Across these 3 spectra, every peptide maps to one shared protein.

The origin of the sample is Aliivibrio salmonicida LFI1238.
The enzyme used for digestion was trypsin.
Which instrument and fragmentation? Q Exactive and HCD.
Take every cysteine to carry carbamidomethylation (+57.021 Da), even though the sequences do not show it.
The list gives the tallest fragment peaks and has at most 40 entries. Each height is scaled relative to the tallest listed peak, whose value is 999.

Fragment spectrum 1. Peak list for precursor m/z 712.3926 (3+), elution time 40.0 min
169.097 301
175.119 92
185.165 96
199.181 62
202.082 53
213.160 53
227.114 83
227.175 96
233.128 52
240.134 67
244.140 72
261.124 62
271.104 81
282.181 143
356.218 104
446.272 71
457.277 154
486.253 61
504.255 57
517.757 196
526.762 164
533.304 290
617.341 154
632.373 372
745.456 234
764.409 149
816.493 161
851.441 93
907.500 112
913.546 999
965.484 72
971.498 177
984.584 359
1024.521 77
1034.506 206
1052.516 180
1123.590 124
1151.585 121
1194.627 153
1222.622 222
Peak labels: 175.119 = y(1) +R, 446.272 = y(4) +ASI, 533.304 = y(5) +S, 632.373 = y(6) +V, 745.456 = y(7) +I, 816.493 = y(8) +A, 913.546 = y(9) +P, 457.277 = y(9)^2, 984.584 = y(10) +A, 244.140 = b(2) +SR, 504.255 = b(4) +PY, 617.341 = b(5) +L, 764.409 = b(6) +F, 851.441 = b(7) +S, 965.484 = b(8) +N, 1052.516 = b(9) +S, 526.762 = b(9)^2, 1151.585 = b(10) +V, 1222.622 = b(11) +A, 227.114 = b(2)-NH3, 1034.506 = b(9)-H2O, 517.757 = b(9)-H2O^2, 1024.521 = a(9), 1123.590 = a(10), 1194.627 = a(11), 169.097 = int. AP, 185.165 = int. IV-CO, 202.082 = int. SN, 213.160 = int. IV, 233.128 = int. PY-CO, 240.134 = int. APA, 261.124 = int. PY, 282.181 = int. PAI
Best candidate: SRPYLFSNSVAPAIVSASIR
How sure: 0.99

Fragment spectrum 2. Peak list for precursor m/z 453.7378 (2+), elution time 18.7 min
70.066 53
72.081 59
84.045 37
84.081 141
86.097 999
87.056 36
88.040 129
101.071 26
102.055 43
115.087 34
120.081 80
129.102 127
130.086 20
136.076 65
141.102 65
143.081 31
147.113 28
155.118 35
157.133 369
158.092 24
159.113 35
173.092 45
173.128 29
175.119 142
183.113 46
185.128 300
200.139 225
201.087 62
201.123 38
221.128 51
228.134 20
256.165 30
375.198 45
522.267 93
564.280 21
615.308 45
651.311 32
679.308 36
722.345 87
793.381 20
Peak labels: 175.119 = y(1) +R, 375.198 = y(3) +AE, 522.267 = y(4) +F, 651.311 = y(5) +E, 722.345 = y(6) +A, 793.381 = y(7) +A, 185.128 = b(2) +LA, 256.165 = b(3) +A, 158.092 = y(1)-NH3, 157.133 = a(2), 115.087 = int. AA-CO, 143.081 = int. AA, 173.092 = int. AE-CO, 201.087 = int. AE, 84.045 = imm. E-H2O, 86.097 = imm. L/I, 102.055 = imm. E, 120.081 = imm. F
Best candidate: LAAEFAER
How sure: 0.99

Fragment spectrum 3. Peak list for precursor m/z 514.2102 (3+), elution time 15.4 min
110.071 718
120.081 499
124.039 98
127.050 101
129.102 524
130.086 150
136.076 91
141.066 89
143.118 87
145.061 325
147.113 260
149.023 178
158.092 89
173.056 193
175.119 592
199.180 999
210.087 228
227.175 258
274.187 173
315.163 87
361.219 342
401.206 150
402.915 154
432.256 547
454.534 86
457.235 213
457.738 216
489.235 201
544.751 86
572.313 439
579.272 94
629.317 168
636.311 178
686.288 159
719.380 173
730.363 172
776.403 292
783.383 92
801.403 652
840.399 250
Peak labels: 175.119 = y(1) +R, 274.187 = y(2) +V, 361.219 = y(3) +S, 432.256 = y(4) +A, 636.311 = y(6) +GM[Oxidation], 783.383 = y(7) +F, 840.399 = y(8) +G, 489.235 = y(9)^2 +H, 173.056 = b(2) +DG, 158.092 = y(1)-NH3, 572.313 = y(6)-CH4SO, 719.380 = y(7)-CH4SO, 776.403 = y(8)-CH4SO, 457.235 = y(9)-CH4SO^2, 544.751 = y(10)-H2O^2, 145.061 = a(2), 110.071 = imm. H, 120.081 = imm. F, 457.738 = y(9)-CH4SO^2 13C
Best candidate: DGM[Oxidation]DEHGFGM[Oxidation]ASVR
How sure: 0.99

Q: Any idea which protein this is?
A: 2-amino-3-ketobutyrate coenzyme A ligase (kbl, B6ESA3).

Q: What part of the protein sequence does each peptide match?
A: DGMDEHGFGMASVR (67-80), SRPYLFSNSVAPAIVSASIR (268-287), LAAEFAER (337-344).

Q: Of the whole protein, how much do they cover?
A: A total of 42 of 398 residues (11%).